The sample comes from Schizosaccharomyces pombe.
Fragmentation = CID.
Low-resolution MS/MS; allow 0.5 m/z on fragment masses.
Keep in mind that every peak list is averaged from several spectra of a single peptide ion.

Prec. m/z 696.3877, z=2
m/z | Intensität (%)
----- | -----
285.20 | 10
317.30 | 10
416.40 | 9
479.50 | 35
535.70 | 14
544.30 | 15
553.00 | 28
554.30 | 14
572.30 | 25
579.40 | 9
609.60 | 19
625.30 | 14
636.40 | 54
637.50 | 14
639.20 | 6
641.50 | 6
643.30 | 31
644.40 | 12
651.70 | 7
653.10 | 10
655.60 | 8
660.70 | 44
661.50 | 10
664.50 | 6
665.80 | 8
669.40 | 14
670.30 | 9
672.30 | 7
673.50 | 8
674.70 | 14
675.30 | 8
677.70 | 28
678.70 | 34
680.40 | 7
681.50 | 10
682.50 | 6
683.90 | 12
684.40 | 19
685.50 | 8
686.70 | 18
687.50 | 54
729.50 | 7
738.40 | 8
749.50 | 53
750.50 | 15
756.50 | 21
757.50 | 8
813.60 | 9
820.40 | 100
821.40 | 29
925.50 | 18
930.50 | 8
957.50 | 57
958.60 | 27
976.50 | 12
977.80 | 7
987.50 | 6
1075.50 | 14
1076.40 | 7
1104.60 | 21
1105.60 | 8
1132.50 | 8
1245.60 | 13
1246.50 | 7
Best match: SSIFHALGYVGLK [99%]
Mods: none | Chemical formula: C66H102N16O17 | Bond coverage: 12 of 12 | Source protein: Uncharacterized protein C1442.05c (SPCC1442.05c, O94578) | Position in protein: 32-44 | Stretches of unproven order: none
Identified fragments:
820.40,y8+
957.50,y9+
636.40,y6+
687.50,prec-H2O++
749.50,y7+
479.50,y9++
643.30,b6+
821.40,y8+ M+1
553.00,y10++
958.60,y9+ M+1
572.30,b5+
1104.60,y10+
756.50,b7+
609.60,y11++
750.50,y7+ M+1
544.30,a5+
554.30,b5-H2O+
1075.50,b10+
625.30,b6-H2O+
637.50,y6+ M+1
1245.60,b12+
644.40,b6+ M+1
976.50,b9+
653.10,y12++
317.30,y3+
579.40,y5+
416.40,y4+
1132.50,b11+
757.50,b7+ M+1
1105.60,y10+ M+1
738.40,b7-H2O+
1076.40,b10+ M+1
1246.50,b12+ M+1